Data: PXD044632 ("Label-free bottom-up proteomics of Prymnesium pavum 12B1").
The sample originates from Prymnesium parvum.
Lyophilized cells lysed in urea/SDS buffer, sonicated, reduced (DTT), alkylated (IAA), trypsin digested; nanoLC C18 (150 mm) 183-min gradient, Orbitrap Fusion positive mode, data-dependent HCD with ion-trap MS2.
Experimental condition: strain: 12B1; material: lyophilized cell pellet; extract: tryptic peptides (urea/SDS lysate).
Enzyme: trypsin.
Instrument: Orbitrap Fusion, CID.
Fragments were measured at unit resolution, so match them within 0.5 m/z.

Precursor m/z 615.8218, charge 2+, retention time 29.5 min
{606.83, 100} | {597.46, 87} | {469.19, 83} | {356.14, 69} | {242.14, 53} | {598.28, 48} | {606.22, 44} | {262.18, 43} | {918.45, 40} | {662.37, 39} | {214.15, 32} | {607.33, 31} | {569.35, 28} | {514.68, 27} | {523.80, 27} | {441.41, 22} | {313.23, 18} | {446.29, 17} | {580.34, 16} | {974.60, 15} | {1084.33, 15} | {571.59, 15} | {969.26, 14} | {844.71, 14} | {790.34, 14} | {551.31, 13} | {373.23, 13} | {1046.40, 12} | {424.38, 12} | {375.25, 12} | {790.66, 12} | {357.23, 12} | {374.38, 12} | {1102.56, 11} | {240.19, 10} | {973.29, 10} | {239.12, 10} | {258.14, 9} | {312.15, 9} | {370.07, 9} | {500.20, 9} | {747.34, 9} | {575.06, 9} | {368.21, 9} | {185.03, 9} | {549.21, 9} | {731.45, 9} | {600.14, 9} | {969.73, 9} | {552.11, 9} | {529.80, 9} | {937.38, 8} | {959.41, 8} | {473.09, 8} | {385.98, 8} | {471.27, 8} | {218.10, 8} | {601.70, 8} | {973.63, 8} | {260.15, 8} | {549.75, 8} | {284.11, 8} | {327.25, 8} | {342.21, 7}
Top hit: ALQQQSEAISR - 99%
Mods: none
Chemical formula: C50H87N17O19
Calculated mass: 1229.6364 Da
Mass error: -6.0 ppm
From protein: Structural maintenance of chromosomes protein (AB1Y20_001560, A0AB34K903)
Position in protein: 474-484
Organism: Prymnesium parvum
Identified fragments: 262.18 = y2 | 375.25 = y3 | 446.29 = y4 | 662.37 = y6 | 790.34 = y7 | 918.45 = y8 | 1046.40 = y9 | 523.80 = y9++ | 580.34 = y10++ | 185.03 = b2 | 313.23 = b3 | 441.41 = b4 | 569.35 = b5 | 551.31 = b5-H2O | 606.83 = prec-H2O++